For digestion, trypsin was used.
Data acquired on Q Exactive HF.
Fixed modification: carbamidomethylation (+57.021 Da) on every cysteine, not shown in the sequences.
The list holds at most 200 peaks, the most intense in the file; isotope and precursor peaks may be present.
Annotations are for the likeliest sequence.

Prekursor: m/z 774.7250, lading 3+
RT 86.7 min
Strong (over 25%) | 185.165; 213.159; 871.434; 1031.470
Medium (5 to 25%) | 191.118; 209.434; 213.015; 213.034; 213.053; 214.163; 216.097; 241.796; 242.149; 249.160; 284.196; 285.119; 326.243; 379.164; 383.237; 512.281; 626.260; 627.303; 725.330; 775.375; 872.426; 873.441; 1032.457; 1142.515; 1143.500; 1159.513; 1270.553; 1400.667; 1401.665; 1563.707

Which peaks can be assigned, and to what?
y3 383.237; y4 512.281; y5 627.303; y7 871.434; y8 1031.470; y9 1159.513; y11 1400.667; y12 1563.707; b2 213.159; b3 326.243; y9-NH3 1142.515; y10-NH3 1270.553; a2 185.165; internal SQ 216.097; internal LQ 242.149; b2 isotope 214.163; y11 isotope 1401.665

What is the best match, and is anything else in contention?
VLIAFSQYLQQCPFDEHVK (99%)

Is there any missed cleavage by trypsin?
There are none.

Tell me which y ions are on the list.
y3, y4, y5, y7, y8, y9, y11 and y12.

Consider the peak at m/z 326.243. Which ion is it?
You are looking at b3 at m/z 326.243, which corresponds to the first 3 residues (VLI), charge 1+.